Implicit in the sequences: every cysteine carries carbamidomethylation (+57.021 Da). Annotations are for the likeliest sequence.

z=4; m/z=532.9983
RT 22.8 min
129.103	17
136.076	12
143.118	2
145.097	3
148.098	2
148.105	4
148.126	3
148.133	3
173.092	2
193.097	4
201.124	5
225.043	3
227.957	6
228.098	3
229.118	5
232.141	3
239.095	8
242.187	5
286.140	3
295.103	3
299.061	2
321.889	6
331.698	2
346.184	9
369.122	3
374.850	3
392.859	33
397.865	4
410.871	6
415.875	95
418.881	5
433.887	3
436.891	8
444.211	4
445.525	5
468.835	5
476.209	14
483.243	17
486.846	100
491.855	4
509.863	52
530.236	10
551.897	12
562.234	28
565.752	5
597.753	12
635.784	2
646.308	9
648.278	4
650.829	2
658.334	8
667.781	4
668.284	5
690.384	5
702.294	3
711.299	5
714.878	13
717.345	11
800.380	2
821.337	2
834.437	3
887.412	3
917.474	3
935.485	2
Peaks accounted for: 232.141 y2 +GR, 346.184 y3 +N, 483.243 y4 +H, 646.308 y5 +Y, 717.345 y6 +A, 476.209 y8++ +SM(+15.99), 562.234 y10++ +GD, 597.753 y11++ +A, 648.278 y12++ +T, 242.187 b2 +LK, 690.384 b6, 834.437 b8 +SG, 935.485 b9 +T, 800.380 y7-CH4SO, 887.412 y8-CH4SO, 444.211 y8-CH4SO++, 530.236 y10-CH4SO++, 565.752 y11-CH4SO++, 667.781 y13-H2O++, 711.299 y14-H2O++, 821.337 y16-H2O++, 917.474 b9-H2O, 286.140 internal-VEG, 136.076 immonium Y, 668.284 y13-H2O++ iso1
Sequence: LKVEGYSGTAGDSM(+15.99)AYHNGR, firm, 99%
PTMs: oxidation on M14 | Elemental formula: C89H137N27O32S | Theoretical neutral mass: 2127.9644 Da | Precursor mass error: -0.1 ppm | Bond coverage: 11 of 19 | Protein match: Tenascin (TNC, P24821) | Location: 2101-2120 | Organism: Homo sapiens | Observed mass: 2127.964 Da

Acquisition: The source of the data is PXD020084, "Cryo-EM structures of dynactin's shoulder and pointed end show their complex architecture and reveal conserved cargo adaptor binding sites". The sample is from Homo sapiens. Recorded for this sample: run type: fraction series; material: purified dynactin complex from brain; treatment: BS3 crosslinking; dose: 1.5 mM BS3; time: 2 hours crosslinking at 4 °C; extract: strong cation exchange crosslink enrichment; fraction: SCX fractions 20-21. Proteolytic enzyme: trypsin. MS used: Orbitrap Fusion Lumos.